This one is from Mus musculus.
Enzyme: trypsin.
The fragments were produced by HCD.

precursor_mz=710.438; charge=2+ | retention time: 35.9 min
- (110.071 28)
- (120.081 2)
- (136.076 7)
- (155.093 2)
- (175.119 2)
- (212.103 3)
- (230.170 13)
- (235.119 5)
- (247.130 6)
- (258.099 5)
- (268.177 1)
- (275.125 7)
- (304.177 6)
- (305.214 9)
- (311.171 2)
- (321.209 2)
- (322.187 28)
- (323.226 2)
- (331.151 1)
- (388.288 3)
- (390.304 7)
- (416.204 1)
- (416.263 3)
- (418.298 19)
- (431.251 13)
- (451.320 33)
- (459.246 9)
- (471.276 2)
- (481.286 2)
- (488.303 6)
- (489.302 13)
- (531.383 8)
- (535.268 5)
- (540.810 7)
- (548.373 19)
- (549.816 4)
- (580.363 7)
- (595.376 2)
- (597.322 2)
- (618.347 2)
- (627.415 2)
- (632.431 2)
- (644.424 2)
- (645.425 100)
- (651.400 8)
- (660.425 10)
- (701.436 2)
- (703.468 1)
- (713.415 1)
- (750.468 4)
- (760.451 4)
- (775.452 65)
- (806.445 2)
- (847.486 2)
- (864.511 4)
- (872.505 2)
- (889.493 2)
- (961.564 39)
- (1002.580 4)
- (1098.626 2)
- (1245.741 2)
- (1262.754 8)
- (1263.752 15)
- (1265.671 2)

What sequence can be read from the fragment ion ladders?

For the precursor at m/z 710.438 in charge state 2+, the neutral mass is 1418.861 Da.

y series, C-terminal residue first, counted from water plus a proton (19.018):
y1 451.320: +432.302 = K(+304.21)
y2 548.373: +97.053 = P
y3 645.425: +97.052 = P
y4 760.451: +115.026 = D
y5 889.493: +129.042 = E
y6 1002.580: +113.087 = L/I
How far from the last y ion to MH+? 417.29 = L/I with the terminal +304.21

b series, N-terminal end first, starting from the mass of a proton (1.007):
b1 418.298: +417.291 = L/I with the terminal +304.21
b2 531.383: +113.085 = L/I
b3 660.425: +129.042 = E
b4 775.452: +115.027 = D
b5 872.505: +97.053 = P
Subtracting water and the last b ion from MH+: 529.35 = a gap that may be K(+304.21) + P (this step gives no order)

The peptide that matches is [+304.2071]-LLEDPPK[+304.2071], with a calculated mass of 1418.863 Da. Telling L from I takes more than these masses.

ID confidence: 0.99
Peak labels: 305.214 -> cleaved tag; 390.304 -> a(1); 418.298 -> b(1); 451.320 -> y(1); 531.383 -> b(2); 548.373 -> y(2); 627.415 -> y(3)-H2O; 632.431 -> a(3); 645.425 -> y(3); 660.425 -> b(3); 701.436 -> parent-H2O^2; 760.451 -> y(4); 775.452 -> b(4); 872.505 -> b(5); 889.493 -> y(5); 1002.580 -> y(6)